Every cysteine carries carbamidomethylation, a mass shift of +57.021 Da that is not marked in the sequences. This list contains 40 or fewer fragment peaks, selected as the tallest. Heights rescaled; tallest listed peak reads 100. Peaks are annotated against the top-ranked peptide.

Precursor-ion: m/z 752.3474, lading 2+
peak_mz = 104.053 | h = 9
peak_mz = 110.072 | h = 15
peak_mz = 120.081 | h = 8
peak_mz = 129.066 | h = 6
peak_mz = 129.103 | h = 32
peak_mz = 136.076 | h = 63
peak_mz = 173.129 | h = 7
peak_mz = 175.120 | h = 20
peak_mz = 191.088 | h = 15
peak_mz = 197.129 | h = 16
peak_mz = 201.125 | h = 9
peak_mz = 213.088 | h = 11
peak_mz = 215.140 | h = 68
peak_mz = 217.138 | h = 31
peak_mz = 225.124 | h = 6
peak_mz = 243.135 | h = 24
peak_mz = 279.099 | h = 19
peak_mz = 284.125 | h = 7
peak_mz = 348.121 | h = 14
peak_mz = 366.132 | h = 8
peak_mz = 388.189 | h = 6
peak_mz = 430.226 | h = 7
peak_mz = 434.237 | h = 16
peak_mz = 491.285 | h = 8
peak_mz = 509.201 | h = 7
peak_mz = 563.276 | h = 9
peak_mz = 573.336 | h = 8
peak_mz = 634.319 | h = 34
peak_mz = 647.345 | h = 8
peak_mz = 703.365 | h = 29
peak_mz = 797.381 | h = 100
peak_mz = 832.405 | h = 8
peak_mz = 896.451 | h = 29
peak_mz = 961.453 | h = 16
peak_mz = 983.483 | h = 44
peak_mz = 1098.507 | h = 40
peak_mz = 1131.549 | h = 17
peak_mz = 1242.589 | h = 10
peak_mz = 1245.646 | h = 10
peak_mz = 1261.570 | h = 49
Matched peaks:
y1 175.120
y4 434.237
y5 563.276
y6 634.319
y7 797.381
y8 896.451
y9 983.483
y10 1098.507
y11 1261.570
b2 243.135
b2-H2O 225.124
b3-H2O 388.189
a2 215.140
int YD 279.099
int YDS-H2O 348.121
int YDS 366.132
Imm-Y 136.076
Proposed sequence: EIYDSVYAETGTR (highly likely, 90%)
Calculated mass: 1502.6889 Da
Precursor error: -5.8 ppm
Intensity explained: 65%
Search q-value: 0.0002
From protein: Dimodular nonribosomal peptide synthase (dhbF14, A0ABY3ZFU4)
Protein positions: 1020-1032
Species: Streptomyces rimosus
Precursor neutral mass: 1502.680 Da

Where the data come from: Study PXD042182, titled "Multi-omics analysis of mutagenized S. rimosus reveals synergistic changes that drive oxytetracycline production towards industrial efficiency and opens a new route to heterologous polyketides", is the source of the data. Sample organism: Streptomyces rimosus subsp. rimosus. Peptides were generated by digestion with trypsin. Spectra were acquired on Q Exactive HF. Note that fragments of known charge are reported as if singly charged.